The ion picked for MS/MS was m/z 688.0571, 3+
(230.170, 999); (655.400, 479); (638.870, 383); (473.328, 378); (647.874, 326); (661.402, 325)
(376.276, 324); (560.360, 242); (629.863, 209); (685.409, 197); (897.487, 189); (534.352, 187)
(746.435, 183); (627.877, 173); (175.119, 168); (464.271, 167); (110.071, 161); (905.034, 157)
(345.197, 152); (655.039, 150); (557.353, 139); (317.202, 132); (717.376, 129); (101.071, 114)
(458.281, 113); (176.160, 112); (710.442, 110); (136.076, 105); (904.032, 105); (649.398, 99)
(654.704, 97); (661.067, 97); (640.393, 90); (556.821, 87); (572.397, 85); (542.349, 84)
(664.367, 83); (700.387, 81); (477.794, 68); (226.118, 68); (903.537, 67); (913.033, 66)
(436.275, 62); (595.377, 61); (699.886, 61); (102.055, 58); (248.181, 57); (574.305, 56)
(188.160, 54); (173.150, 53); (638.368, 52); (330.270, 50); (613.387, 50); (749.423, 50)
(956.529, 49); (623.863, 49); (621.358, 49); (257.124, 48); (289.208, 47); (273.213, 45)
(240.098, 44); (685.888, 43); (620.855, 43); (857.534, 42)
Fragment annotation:
376.276 y(1)
473.328 y(2)
345.197 b(1)
458.281 b(2)
557.353 b(3)
685.409 b(4)
897.487 b(6)
627.877 b(7)(2+)
542.349 y(3)-98
613.387 y(4)-98
710.442 y(5)-98
534.352 y(6)-98(2+)
640.393 y(8)-98(2+)
746.435 b(10)-98(2+)
317.202 a(1)
655.400 p-98(3+)
101.071 imm. Q
230.170 tag ion
Proposed peptide: [+229.1629]-DLVQPDK[+229.1629]PAS[+79.9663]PK[+229.1629] (prob. 0.99)
Elemental formula: C81[13C]12H156N18[15N]3O28P
Calculated mass: 2061.1480 Da
Precursor mass error: +0.7 ppm
Matched intensity: 46%
Backbone bonds with an ion: 8 of 11
Order not fixed by the main ion series: P5-D6, P8-S10

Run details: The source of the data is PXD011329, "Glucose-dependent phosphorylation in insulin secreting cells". The sample comes from Rattus norvegicus. Experimental condition: strain: INS-1E; material: cell lysate; medium: Krebs-Ringer bicarbonate HEPES buffer; extract: TiO2 phosphopeptide-enriched; multiplexed conditions: high glucose 16.7 mM and low glucose 2.5 mM at 5, 30 and 60 min. Protease used: trypsin. Measured on LTQ Orbitrap Elite.